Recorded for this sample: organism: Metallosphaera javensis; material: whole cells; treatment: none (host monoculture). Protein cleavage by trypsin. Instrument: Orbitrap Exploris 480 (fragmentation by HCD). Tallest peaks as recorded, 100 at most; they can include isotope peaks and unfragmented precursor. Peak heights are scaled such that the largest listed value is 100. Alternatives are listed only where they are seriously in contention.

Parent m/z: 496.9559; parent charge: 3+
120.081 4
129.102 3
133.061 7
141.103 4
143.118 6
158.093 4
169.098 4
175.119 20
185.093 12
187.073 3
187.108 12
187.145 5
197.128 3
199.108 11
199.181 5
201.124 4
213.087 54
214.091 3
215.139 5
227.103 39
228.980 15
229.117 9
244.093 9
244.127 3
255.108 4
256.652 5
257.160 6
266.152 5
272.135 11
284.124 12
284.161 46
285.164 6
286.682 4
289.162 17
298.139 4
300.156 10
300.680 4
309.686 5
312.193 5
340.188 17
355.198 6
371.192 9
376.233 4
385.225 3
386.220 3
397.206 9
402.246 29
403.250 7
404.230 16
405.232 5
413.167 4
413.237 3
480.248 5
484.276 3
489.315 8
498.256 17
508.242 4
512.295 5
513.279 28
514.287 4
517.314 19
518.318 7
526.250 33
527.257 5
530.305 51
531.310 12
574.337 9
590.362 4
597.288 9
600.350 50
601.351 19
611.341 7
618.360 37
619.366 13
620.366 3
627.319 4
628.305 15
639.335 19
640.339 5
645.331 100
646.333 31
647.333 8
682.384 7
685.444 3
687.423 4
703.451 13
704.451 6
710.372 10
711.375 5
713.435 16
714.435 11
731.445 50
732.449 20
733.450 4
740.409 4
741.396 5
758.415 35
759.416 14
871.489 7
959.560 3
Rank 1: K(+14.02)NFLTLLDQLNR
Reliability: probable, 90%
Also possible: nothing close
Modified residues: methylation on K1 | Precursor mass error: -0.1 ppm | Explained intensity: 60% | Bond coverage: 10 of 11 | Residues whose order the peaks leave open: K1-N2
Fragment assignments: y(1) (175.119), y(2) (289.162), y(3) (402.246), y(4) (530.305), y(5) (645.331), y(6) (758.415), b(2) (257.160), b(3) (404.230), b(4) (517.314), b(5) (618.360), b(5) 2+ (309.686), b(6) (731.445), b(8) (959.560), y(1)-NH3 (158.093), y(2)-NH3 (272.135), y(4)-H2O (512.295), y(4)-NH3 (513.279), y(5)-H2O (627.319), y(5)-NH3 (628.305), y(6)-H2O (740.409), y(6)-NH3 (741.396), b(2)-H2O 2+ (120.081), b(3)-H2O (386.220), b(5)-H2O (600.350), b(5)-H2O 2+ (300.680), b(6)-H2O (713.435), a(3) (376.233), a(6) (703.451), int(LT-CO) (187.145), int(LT-H2O) (197.128), int(LD-CO) (201.124), int(LT) (215.139), int(LD) (229.117), int(DQ) (244.093), y(3) isotope (403.250), b(3) isotope (405.232), y(4)-NH3 isotope (514.287), b(4) isotope (518.318), y(4) isotope (531.310), b(5)-H2O isotope (601.351), b(5) isotope (619.366), b(5) 2nd isotope (620.366), y(5) isotope (646.333), y(5) 2nd isotope (647.333), a(6) isotope (704.451), b(6)-H2O isotope (714.435), b(6) isotope (732.449), b(6) 2nd isotope (733.450), y(6) isotope (759.416)